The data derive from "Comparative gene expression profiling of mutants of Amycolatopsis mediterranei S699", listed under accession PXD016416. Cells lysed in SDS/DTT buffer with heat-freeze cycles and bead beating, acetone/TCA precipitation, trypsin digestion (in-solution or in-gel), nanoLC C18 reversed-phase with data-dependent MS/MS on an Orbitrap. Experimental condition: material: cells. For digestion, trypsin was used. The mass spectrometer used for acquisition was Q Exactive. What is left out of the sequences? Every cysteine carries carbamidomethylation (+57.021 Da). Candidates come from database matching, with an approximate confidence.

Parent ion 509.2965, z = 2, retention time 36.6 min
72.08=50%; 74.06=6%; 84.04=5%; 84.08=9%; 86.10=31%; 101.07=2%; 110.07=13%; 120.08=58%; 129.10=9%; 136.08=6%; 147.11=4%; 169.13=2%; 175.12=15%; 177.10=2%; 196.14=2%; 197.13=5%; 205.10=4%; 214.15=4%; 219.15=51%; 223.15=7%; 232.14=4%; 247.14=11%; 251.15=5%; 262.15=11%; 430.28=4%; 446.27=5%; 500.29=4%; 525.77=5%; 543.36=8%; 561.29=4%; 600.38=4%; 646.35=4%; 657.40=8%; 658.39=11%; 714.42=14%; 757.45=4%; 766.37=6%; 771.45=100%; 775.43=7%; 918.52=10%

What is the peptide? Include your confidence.
VFGGGGGVIVR, probability 99%

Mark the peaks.
y1 175.12, y5 543.36, y6 600.38, y7 657.40, y8 714.42, y9 771.45, y10 918.52, b2 247.14, a2 219.15, parent-H2O++ 500.29, internal-FG-CO 177.10, internal-FG 205.10, V immonium 72.08, L/I immonium 86.10, F immonium 120.08

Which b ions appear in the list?
b2.

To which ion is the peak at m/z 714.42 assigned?
m/z 714.42, ion y8, the last 8 residues (GGGGVIVR), charge 1+.